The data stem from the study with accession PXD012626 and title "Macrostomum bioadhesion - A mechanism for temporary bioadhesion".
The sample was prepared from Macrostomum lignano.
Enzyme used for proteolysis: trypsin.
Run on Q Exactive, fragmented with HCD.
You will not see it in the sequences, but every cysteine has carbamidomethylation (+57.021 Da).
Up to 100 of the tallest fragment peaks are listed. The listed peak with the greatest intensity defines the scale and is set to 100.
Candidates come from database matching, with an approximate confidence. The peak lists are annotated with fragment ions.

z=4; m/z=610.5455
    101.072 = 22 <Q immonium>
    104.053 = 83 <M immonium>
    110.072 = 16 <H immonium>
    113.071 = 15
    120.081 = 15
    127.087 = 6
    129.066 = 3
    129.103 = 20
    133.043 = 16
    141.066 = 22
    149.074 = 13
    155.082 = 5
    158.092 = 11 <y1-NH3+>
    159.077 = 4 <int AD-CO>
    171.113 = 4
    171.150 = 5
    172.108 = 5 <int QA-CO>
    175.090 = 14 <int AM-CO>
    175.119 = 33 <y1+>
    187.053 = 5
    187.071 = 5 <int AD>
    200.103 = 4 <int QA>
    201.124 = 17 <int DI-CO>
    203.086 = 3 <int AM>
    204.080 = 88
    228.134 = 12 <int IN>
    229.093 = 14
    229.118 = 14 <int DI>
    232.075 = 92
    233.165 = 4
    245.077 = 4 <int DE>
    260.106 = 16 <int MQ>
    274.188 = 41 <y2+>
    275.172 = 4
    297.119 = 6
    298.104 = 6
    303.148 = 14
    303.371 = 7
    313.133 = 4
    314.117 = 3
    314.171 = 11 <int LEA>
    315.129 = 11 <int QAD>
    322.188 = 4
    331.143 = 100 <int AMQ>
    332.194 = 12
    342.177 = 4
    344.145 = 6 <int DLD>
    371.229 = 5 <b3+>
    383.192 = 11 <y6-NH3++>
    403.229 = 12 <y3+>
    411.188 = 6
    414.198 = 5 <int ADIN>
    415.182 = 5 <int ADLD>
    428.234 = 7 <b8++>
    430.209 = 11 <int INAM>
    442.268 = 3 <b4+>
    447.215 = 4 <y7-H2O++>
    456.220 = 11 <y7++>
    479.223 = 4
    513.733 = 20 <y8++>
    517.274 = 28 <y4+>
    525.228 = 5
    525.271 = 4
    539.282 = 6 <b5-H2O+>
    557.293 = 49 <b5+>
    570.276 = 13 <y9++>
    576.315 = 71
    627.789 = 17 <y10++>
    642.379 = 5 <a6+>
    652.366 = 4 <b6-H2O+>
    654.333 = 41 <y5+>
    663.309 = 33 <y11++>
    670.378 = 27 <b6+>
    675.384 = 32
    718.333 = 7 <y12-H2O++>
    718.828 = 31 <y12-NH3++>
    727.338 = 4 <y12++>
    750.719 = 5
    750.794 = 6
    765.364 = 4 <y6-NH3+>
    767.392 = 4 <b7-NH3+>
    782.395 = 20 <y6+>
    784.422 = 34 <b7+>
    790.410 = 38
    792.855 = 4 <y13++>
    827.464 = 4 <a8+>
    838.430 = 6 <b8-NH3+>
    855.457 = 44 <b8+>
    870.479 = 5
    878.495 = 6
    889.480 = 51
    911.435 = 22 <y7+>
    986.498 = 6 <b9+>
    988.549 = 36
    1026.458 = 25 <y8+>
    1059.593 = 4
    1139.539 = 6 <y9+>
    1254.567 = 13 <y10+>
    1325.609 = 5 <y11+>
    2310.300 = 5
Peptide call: KLEADINAMQADLDEQHNEVR
Confidence: high
Mods: none
Formula: C100H163N31O38S
Cleavages seen: 18 of 20
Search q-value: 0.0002
Order taken from the database: K1-E3